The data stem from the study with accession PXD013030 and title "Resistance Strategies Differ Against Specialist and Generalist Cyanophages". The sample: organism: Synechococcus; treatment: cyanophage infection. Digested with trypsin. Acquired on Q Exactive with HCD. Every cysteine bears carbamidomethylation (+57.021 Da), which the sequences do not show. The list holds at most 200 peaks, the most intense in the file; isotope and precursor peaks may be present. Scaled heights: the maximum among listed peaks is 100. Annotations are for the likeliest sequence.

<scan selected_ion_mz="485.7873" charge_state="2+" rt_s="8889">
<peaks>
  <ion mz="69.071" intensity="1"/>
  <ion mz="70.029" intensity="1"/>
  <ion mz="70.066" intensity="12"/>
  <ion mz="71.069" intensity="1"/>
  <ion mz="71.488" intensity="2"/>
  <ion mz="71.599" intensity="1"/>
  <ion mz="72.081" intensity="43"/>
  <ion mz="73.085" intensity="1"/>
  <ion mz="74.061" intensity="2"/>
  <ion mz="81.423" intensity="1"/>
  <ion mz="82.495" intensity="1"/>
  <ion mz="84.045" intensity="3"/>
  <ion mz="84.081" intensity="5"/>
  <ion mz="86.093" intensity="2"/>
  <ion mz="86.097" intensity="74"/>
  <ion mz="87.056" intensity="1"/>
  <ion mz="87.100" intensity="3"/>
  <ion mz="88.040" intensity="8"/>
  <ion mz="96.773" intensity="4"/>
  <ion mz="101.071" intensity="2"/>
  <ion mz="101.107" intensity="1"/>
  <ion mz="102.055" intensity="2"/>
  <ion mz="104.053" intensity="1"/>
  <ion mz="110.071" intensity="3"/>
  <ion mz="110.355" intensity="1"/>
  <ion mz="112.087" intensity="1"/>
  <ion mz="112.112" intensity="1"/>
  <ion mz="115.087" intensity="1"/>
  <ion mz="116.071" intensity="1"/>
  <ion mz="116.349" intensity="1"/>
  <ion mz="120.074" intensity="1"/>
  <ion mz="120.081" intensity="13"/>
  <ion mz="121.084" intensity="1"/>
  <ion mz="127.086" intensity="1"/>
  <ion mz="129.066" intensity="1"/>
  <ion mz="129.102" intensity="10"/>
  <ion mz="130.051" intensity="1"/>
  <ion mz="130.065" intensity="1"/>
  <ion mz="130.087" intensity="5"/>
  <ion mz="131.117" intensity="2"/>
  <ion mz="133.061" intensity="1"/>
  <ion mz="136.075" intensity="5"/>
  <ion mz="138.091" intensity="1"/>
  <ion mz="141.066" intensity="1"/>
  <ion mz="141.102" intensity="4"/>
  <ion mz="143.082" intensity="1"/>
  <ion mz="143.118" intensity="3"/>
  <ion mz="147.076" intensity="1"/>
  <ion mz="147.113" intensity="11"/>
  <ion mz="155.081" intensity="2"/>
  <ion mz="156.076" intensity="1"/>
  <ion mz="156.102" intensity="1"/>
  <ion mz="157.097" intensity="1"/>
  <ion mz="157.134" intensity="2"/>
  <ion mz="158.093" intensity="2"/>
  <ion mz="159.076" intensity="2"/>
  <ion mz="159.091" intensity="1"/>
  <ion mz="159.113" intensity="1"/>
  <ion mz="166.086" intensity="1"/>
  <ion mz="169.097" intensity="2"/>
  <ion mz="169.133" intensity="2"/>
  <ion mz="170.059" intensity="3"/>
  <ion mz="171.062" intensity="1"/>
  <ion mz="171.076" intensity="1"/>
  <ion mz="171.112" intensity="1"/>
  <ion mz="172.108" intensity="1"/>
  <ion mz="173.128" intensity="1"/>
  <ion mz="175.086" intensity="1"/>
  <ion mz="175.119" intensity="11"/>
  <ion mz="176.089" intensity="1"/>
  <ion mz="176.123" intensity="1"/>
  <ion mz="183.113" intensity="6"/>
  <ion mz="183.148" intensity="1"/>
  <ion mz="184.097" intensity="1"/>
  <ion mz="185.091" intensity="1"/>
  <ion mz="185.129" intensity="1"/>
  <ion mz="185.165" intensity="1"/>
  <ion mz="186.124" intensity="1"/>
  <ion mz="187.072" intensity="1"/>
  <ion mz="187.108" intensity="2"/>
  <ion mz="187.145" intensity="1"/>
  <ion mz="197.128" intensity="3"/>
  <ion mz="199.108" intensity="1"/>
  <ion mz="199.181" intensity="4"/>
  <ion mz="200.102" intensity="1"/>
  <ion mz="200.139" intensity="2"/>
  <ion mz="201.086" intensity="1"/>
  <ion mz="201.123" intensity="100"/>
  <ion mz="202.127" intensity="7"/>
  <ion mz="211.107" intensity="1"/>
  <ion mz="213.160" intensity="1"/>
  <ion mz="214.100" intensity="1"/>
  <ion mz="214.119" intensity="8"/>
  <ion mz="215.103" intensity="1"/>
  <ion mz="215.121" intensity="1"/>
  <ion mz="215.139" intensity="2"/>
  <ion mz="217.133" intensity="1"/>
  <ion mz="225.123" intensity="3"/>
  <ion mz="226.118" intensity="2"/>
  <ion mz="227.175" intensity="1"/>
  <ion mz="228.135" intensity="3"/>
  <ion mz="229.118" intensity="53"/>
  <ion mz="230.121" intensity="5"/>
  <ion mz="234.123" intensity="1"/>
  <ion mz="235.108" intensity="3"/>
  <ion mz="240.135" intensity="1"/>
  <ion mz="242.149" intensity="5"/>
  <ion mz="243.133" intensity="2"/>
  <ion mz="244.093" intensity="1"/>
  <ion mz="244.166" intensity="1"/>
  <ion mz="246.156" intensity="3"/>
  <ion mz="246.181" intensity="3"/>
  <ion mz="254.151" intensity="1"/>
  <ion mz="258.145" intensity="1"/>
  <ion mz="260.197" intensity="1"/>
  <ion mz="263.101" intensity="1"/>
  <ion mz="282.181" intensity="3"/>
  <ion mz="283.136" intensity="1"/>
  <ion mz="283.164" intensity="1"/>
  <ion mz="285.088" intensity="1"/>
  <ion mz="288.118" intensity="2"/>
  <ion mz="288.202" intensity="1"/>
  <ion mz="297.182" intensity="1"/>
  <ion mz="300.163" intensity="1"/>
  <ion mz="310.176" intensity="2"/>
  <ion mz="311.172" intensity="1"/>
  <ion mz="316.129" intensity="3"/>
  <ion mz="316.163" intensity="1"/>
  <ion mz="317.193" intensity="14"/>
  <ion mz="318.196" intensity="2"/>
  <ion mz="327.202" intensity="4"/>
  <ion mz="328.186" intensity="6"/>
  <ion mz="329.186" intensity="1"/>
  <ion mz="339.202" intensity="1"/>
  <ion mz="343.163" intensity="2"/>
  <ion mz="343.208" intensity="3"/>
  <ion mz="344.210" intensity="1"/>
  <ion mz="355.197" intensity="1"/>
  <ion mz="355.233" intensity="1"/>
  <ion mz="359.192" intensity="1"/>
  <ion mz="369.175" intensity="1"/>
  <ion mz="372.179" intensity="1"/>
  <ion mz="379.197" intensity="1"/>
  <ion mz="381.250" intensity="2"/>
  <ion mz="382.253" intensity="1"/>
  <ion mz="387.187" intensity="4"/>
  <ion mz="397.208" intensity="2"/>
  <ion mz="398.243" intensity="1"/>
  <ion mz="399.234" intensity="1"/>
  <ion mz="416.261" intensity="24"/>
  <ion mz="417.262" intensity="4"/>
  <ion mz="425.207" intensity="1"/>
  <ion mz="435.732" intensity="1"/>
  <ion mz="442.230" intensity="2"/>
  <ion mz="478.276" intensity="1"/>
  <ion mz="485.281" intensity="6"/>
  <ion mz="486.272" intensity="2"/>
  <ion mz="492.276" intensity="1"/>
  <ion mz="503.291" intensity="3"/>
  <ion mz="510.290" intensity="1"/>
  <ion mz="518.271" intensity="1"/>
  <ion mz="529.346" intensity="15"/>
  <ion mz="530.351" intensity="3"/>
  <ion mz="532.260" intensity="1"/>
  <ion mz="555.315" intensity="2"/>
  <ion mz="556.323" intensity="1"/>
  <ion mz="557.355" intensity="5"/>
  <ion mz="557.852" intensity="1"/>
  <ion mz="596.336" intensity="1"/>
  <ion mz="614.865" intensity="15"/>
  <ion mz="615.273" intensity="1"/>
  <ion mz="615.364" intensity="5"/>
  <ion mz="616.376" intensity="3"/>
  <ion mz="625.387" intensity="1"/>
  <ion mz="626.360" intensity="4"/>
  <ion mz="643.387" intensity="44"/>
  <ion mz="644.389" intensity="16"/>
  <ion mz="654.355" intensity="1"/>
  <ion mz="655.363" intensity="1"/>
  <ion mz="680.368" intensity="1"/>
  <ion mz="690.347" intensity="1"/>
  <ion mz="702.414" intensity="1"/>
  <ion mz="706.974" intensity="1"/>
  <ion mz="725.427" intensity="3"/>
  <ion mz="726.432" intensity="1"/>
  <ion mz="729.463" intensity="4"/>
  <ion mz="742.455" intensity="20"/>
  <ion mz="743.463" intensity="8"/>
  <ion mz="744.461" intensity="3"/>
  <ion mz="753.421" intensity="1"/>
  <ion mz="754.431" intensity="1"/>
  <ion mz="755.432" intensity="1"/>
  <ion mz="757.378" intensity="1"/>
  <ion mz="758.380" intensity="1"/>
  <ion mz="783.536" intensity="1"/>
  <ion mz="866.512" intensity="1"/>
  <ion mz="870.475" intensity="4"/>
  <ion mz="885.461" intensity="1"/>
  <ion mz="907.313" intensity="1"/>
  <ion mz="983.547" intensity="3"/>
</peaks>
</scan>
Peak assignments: 72.081 [Imm-V], 73.085 [Imm-V isotope], 84.045 [Imm-Q-NH3], 86.097 [Imm-L/I], 87.100 [Imm-L/I isotope], 88.040 [Imm-D], 101.071 [a1], 112.087 [Imm-R-NH3], 158.093 [y1-NH3], 175.119 [y1], 176.123 [y1 isotope], 242.149 [int. VAA], 244.093 [b2], 246.156 [y2], 300.163 [y3-NH3], 317.193 [y3], 318.196 [y3 isotope], 343.163 [b3], 355.233 [int. IVAA], 399.234 [y4-NH3], 416.261 [y4], 417.262 [y4 isotope], 425.207 [b4-NH3], 442.230 [b4], 529.346 [y5], 530.351 [y5 isotope], 555.315 [b5], 556.323 [b5 isotope]
Peptide call: QDVVIVAAR
Confidence: 0.85
Other possibilities: LAEQLGIAR (prob. 0.10)
Formula: C42H75N13O13 | Calculated mass: 969.5607 Da | Precursor mass error: -0.7 ppm | Explained intensity: 29% | Cleavages seen: 7 of 8 | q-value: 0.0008 | Order not fixed by the main ion series: Q1-D2